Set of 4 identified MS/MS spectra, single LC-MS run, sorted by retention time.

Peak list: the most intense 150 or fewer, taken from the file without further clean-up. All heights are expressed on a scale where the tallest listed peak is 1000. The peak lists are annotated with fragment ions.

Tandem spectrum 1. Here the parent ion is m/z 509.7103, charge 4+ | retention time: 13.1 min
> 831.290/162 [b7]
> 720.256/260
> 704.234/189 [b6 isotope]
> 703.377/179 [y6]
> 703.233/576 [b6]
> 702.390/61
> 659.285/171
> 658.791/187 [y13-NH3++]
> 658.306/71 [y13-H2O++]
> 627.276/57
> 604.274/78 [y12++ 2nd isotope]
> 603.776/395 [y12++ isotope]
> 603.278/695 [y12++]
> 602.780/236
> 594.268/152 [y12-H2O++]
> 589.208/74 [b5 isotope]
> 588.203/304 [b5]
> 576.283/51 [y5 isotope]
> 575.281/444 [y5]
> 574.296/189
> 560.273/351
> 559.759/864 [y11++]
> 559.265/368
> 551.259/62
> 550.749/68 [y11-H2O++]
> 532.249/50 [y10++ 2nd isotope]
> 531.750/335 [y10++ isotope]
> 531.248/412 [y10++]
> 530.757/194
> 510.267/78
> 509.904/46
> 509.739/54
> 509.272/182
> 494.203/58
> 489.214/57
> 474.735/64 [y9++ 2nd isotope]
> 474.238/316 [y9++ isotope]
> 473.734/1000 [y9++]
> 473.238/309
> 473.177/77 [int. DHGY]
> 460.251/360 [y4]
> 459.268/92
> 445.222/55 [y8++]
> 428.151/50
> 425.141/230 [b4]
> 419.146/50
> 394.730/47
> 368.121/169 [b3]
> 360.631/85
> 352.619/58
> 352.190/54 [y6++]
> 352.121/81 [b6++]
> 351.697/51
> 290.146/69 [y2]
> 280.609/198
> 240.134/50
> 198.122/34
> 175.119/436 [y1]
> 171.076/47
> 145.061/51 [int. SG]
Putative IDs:
  DDHGYDQSGDGGEKDGIN[Deamidated]R - very high, 99%
Protein: TonB-dependent receptor (Pden_1368, A1B1S5); Residues: 196-214; Stretches of unproven order: D1-H3, G12-E13, G16-I17

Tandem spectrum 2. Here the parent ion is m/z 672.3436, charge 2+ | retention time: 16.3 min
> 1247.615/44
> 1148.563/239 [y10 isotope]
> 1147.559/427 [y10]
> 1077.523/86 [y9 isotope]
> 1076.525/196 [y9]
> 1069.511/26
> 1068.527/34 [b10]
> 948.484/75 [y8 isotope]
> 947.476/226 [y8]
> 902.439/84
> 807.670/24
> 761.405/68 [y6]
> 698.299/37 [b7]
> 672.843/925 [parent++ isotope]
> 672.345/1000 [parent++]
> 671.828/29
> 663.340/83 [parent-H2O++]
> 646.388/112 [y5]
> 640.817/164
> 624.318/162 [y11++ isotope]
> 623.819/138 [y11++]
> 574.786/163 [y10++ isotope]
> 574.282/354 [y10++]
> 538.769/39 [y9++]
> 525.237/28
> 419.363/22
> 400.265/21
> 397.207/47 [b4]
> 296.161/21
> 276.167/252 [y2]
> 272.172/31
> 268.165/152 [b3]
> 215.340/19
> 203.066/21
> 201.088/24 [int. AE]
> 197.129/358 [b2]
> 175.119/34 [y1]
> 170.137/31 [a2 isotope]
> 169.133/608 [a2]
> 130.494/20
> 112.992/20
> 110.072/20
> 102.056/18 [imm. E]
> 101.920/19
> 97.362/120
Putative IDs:
  PVAEGEDKLETR - very high, 99%
Protein: DUF2125 domain-containing protein (Pden_2686, A1B5H9); Residues: 488-499; Stretches of unproven order: G5-E6, K8-E10

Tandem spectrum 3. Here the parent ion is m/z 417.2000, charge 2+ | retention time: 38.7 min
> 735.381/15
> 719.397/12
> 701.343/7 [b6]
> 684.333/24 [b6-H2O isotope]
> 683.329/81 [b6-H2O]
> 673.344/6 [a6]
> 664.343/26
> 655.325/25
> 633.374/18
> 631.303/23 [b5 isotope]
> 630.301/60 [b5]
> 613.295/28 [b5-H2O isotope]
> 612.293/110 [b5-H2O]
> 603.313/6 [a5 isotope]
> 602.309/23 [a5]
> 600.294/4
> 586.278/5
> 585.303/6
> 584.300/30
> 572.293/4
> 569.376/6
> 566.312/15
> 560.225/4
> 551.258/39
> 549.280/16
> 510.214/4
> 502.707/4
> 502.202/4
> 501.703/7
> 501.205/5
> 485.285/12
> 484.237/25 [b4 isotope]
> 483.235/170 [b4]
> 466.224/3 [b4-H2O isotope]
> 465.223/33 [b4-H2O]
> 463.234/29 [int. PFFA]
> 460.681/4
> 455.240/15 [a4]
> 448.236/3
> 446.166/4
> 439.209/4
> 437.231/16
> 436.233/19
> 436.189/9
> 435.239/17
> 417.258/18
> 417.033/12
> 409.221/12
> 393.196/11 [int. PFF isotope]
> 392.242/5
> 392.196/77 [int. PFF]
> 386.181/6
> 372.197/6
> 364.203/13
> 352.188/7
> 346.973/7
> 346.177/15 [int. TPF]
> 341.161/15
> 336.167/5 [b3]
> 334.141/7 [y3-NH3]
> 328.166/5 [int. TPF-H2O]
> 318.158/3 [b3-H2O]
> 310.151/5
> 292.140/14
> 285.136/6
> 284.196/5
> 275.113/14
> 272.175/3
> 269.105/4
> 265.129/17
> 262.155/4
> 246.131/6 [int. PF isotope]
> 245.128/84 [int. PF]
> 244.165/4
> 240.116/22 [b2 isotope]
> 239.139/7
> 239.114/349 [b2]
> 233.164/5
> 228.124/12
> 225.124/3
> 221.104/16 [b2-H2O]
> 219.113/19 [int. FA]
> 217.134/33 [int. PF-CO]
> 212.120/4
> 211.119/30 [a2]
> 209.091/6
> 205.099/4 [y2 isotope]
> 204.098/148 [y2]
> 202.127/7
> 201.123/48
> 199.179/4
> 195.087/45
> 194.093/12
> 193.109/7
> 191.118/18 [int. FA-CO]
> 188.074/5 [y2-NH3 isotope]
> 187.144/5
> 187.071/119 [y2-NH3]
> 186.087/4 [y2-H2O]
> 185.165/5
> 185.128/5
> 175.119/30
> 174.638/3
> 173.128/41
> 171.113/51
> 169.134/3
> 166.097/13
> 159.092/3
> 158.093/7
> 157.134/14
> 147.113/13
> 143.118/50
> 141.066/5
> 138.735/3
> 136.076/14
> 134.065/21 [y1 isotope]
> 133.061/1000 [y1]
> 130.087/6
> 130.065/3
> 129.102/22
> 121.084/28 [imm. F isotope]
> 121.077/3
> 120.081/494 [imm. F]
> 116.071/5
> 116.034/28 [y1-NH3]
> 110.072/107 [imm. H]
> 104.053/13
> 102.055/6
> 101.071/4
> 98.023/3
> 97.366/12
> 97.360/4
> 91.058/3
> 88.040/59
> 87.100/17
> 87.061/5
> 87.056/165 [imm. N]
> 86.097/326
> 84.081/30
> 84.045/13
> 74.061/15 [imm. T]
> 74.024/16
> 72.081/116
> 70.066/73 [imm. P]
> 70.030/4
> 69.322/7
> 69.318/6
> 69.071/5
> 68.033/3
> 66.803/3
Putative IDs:
  HTPFFAN - high, 90%
Protein: Elongation factor Tu (tuf1, A1B002); Residues: 317-323; Specificity: one end was not made by the enzyme; Stretches of unproven order: H1-T2

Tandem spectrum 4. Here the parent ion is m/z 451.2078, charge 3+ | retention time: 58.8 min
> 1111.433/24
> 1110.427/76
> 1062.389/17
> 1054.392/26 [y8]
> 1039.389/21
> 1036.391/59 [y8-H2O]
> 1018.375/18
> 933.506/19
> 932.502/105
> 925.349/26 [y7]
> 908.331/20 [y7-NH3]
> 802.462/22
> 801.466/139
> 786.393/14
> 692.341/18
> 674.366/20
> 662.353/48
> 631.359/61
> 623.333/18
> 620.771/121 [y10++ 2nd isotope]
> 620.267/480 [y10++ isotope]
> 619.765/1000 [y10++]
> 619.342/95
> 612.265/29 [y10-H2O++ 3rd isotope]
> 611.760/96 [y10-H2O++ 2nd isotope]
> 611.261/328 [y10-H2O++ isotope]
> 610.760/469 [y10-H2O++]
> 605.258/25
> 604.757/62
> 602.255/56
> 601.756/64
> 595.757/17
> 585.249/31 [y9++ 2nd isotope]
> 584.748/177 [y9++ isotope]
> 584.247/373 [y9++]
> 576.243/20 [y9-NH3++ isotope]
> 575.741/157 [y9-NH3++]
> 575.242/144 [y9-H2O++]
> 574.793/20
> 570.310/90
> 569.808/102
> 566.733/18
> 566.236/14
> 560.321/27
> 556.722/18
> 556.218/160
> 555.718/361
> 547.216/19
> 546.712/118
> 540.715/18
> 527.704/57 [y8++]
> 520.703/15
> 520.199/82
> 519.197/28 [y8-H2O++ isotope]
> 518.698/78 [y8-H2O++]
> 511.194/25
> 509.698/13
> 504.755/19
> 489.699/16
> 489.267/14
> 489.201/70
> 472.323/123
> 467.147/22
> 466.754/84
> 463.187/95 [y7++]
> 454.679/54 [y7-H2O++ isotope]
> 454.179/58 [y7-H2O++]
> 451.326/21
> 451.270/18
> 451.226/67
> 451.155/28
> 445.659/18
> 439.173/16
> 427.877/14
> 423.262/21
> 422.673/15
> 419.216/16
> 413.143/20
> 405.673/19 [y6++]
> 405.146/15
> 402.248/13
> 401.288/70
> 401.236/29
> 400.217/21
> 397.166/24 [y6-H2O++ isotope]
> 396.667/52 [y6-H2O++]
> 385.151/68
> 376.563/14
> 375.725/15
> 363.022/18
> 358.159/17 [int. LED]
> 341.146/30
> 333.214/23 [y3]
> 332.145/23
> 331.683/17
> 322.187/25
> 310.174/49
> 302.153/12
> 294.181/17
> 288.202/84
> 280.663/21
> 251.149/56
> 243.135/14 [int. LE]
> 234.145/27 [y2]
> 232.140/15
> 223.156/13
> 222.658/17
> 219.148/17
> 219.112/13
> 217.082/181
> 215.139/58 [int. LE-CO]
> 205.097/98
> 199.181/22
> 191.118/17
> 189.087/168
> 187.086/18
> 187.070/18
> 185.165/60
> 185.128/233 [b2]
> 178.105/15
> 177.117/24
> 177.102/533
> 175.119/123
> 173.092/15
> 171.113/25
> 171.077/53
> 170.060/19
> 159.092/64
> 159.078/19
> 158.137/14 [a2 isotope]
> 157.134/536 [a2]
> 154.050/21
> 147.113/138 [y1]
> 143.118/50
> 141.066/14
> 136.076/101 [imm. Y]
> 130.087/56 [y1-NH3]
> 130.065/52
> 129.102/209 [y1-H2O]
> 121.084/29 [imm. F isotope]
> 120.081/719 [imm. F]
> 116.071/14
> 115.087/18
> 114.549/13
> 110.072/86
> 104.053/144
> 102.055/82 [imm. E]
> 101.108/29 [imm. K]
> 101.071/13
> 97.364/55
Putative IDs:
  IALEDEYFVSK, carrying a calcium ion in place of two protons (+37.947 Da) at an undetermined site - high, 90%
Protein: Citrate synthase (Pden_3716, A1B8D9); Residues: 348-358

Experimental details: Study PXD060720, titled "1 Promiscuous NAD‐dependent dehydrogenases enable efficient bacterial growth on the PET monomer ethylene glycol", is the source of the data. The sample was obtained from Paracoccus denitrificans SD1. Sample conditions: material: cells. Protease for the digest: trypsin. Acquired on Orbitrap Exploris 480 with HCD.